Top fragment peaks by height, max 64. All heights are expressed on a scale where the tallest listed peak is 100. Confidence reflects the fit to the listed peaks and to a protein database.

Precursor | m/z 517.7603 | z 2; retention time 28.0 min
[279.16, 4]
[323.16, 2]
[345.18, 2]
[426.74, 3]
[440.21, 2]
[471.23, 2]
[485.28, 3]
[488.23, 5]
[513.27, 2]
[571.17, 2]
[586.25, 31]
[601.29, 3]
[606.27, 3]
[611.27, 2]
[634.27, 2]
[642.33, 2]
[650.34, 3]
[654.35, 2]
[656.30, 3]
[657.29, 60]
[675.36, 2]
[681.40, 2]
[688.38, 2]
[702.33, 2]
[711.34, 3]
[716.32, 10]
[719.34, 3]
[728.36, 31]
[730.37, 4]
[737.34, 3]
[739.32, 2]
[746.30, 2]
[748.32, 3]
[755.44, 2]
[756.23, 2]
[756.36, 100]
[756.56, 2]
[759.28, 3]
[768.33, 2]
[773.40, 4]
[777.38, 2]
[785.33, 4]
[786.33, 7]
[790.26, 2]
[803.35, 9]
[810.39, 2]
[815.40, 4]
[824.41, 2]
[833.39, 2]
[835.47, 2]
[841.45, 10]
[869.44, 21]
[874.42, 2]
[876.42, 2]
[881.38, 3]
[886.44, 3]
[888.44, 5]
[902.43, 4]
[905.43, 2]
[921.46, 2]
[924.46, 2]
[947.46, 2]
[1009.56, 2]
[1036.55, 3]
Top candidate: REANDAVLF - strong, 95%
Mods: none
Monoisotopic mass: 1033.5193 Da
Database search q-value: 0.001
Species: Homo sapiens
Neutral mass: 1033.506 Da
Interpreted peaks:
b4	471.23
b5	586.25
b6	657.29
a7	728.36
b7-17	739.32
b7	756.36
a8	841.45
b8	869.44

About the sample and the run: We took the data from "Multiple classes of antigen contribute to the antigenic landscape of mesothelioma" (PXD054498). Origin (species): Homo sapiens. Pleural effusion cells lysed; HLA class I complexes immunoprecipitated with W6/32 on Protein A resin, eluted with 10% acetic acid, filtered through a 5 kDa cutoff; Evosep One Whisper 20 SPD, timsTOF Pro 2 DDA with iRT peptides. Conditions of this sample: material: pleural effusion cells; clinical group: epithelioid malignant pleural mesothelioma; extract: HLA class I peptides (W6/32 immunoprecipitation). The workflow contained no protease digestion step. Mass spectrometer used: Bruker Daltonics timsTOF series.